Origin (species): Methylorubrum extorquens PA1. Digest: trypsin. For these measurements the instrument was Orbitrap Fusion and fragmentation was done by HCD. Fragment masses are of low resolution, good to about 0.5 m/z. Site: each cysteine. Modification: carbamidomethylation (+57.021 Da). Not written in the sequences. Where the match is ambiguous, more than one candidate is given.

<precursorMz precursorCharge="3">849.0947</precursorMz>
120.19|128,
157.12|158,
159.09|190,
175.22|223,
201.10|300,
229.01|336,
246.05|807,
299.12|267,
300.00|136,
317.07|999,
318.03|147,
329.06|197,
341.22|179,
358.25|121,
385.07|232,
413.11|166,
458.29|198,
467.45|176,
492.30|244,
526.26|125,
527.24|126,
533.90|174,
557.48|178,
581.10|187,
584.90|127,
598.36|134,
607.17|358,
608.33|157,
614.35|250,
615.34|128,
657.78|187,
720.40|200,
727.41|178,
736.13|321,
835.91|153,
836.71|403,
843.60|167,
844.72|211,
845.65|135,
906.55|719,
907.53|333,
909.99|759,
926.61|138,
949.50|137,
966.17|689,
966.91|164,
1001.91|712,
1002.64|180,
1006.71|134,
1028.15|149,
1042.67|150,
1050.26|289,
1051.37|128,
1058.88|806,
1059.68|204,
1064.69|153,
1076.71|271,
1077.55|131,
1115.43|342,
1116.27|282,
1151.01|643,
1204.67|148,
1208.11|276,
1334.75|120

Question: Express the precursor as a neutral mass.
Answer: The neutral mass is 2544.262 Da, from (m/z − 1.00728) × 3.

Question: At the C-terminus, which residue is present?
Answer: That is arginine (R).

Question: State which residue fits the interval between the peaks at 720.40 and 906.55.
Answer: The residue mass of tryptophan (W) is 186.08, which matches the gap of 186.15.

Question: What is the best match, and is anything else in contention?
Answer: MNALNALFAEHEQAVWLDFVAR [0.99]

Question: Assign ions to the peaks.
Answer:
- y1, 175.22
- y4, 492.30
- y6, 720.40
- y7, 906.55
- y9, 1076.71
- y10, 1204.67
- y12++, 736.13
- y14++, 835.91
- y16++, 966.17
- y17++, 1001.91
- y18++, 1058.88
- y19++, 1115.43
- y21++, 1208.11
- b3, 317.07
- y1-H2O, 157.12
- b3-H2O, 299.12
- b4-NH3, 413.11
- b5-H2O, 526.26
- b5-NH3, 527.24
- b2-NH3 or y2-NH3, 229.01
- y2 or b2, 246.05
- y5 or b11++, 607.17
- y20++ or b20++, 1151.01
- F immonium, 120.19
- W immonium, 159.09
- y7 isotope, 907.53
- y9 isotope, 1077.55

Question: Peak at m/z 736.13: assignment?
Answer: m/z 736.13: y12++, the last 12 residues (HEQAVWLDFVAR), charge 2+.

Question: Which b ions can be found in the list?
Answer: b3.